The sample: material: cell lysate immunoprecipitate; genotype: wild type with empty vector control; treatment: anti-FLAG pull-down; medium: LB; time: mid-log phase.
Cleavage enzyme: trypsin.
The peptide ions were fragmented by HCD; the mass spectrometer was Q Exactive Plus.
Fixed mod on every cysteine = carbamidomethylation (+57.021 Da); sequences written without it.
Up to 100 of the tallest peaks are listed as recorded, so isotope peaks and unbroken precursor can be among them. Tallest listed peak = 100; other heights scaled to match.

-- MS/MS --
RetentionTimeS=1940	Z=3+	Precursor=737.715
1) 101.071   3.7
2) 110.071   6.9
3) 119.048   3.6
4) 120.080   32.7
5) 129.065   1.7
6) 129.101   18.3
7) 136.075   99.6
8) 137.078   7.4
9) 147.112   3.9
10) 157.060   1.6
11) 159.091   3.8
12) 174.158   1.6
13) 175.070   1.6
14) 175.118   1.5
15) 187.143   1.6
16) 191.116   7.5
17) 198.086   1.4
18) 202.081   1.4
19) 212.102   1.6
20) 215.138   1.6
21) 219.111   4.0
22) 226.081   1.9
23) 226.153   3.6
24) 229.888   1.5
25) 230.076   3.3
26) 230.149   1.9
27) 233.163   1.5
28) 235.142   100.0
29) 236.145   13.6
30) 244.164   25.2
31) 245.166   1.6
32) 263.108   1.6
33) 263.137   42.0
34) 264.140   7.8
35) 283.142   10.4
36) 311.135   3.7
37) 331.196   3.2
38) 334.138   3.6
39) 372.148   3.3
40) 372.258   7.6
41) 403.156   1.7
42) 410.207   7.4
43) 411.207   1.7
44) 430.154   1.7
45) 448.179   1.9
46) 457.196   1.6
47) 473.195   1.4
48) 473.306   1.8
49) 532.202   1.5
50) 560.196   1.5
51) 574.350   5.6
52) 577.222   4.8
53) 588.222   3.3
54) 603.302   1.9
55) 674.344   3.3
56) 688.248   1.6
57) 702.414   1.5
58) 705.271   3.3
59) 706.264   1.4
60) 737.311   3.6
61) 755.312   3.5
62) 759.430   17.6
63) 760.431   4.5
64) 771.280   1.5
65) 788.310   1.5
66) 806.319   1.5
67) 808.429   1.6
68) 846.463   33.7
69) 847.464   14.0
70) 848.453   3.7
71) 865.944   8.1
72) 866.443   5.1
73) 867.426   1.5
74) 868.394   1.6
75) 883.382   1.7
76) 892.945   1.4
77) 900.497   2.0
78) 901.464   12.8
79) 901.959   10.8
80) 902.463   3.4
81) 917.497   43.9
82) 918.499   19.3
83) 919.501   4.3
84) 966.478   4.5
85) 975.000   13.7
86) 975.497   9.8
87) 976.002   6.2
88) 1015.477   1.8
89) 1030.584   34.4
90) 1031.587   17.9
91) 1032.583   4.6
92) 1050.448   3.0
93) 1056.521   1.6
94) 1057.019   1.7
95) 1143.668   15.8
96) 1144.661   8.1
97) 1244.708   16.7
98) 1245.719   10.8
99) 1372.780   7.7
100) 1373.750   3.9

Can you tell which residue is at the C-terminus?
Lysine [K].

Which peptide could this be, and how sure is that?
VYFADNEQTLLASGQTTKPK (very strong, 99%)

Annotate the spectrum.
a2+ 235.142; Y immonium 136.075; y9+ 917.497; b2+ 263.137; y10+ 1030.584; y8+ 846.463; F immonium 120.080; y2+ 244.164; y9+ M+1 918.499; y1-H2O+ 129.101; y10+ M+1 1031.587; y7+ 759.430; y12+ 1244.708; y11+ 1143.668; y8+ M+1 847.464; y18++ 975.000; a2+ M+1 236.145; y17++ 901.464; y17++ M+1 901.959; y12+ M+1 1245.719; int(YF-CO) 283.142; y18++ M+1 975.497; y16++ 865.944; b2+ M+1 264.140; y13+ 1372.780; y3+ 372.258; int(FA-CO) 191.116; Y immonium M+1 137.078; b3+ 410.207; y18++ M+2 976.002; y5+ 574.350; y16++ M+1 866.443; y10+ M+2 1032.583; y18-NH3++ 966.478; y7+ M+1 760.431; y9+ M+2 919.501; int(FA) 219.111; y1+ 147.112; int(YF) 311.135; Q immonium 101.071; int(FAD) 334.138; y2-H2O+ 226.153; y17++ M+2 902.463; int(DN) 230.076; int(NEQ) 372.148; int(TTK) 331.196; b9-H2O+ 1050.448; int(TK) 230.149; int(FADN) 448.179; y4+ 473.306; int(ADNE) 430.154; b3+ M+1 411.207; y19++ M+1 1057.019; y15++ 808.429; y2+ M+1 245.166; int(TL-CO) 187.143; int(TL) 215.138; y19++ 1056.521; y6+ 702.414; y17-NH3++ 892.945; int(DN-CO) 202.081; int(NEQT) 473.195

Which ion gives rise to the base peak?
The ion observed at m/z 235.142 is a2+. It represents the first 2 residues (VY), charge 1+, minus CO.

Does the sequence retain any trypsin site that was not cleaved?
Zero missed sites.